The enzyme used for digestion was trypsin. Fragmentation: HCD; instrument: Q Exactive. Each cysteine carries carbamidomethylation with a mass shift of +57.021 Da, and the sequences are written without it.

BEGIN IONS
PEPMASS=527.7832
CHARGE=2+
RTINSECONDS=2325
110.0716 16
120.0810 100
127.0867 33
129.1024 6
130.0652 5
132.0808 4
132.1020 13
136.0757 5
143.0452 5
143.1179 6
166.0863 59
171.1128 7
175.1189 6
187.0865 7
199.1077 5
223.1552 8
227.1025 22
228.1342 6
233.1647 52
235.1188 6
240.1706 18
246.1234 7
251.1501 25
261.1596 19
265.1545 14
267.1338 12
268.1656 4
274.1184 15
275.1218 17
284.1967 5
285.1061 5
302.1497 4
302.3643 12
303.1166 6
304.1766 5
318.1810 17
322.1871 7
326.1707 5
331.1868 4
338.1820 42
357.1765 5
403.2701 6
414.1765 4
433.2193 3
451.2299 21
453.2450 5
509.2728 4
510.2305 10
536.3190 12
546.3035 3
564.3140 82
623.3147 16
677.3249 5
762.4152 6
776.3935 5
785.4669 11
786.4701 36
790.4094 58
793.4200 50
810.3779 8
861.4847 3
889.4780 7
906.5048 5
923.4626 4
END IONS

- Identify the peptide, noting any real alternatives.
  1. HLAELPEVF | secure, 99%

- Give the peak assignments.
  {"y1": 166.0863, "y2": 265.1545, "b2": 251.1501, "b3": 322.1871, "b4": 451.2299, "b5": 564.3140, "b6^2": 331.1868, "b7": 790.4094, "b8": 889.4780, "b3-H2O": 304.1766, "b4-H2O": 433.2193, "b5-H2O": 546.3035, "a2": 223.1552, "a5": 536.3190, "a7": 762.4152, "a8": 861.4847, "internal PE-CO": 199.1077, "internal PE": 227.1025, "internal PEV": 326.1707, "imm H": 110.0716, "imm F": 120.0810}

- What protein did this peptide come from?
  Chaperone SurA (surA, Q5ZYR3), residues 234 to 242.